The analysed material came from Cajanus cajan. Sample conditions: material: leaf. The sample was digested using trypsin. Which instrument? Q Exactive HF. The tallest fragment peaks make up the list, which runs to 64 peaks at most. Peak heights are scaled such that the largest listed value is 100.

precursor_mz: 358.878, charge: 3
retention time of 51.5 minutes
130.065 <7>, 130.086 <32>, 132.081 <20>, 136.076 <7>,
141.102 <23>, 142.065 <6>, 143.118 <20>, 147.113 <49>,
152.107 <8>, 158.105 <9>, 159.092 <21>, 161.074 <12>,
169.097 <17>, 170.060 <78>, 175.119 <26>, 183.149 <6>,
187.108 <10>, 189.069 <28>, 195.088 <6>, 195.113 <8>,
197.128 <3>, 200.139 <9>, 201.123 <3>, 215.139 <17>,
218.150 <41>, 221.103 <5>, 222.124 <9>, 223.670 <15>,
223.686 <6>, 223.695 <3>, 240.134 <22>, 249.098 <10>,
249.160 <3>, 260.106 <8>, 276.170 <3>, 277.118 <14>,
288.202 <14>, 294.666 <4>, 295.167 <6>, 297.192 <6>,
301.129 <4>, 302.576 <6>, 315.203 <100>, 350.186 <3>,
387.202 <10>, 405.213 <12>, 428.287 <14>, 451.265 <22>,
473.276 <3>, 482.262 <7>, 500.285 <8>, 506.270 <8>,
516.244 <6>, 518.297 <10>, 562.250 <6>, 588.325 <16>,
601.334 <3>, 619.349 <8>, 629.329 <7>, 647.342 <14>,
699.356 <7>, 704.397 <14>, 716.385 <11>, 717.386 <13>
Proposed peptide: LEKFEIPAK (99%)
Modifications: none; Chemical formula: C51H83N11O14; Calculated monoisotopic mass: 1073.6121 Da; Matched intensity: 40%; Measured neutral mass: 1073.612 Da
Fragment assignments: 130.09: y1-NH3 | 147.11: y1 | 158.11: y3²⁺ | 200.14: y2-H2O | 201.12: y2-NH3 | 215.14: a2 | 218.15: y2 | 297.19: y3-H2O | 315.20: y3 | 387.20: int. EKF-H2O | 405.21: int. EKF | 428.29: y4 | 500.29: b4-H2O | 518.30: b4 | 619.35: a5 | 629.33: b5-H2O | 647.34: b5 | 704.40: y6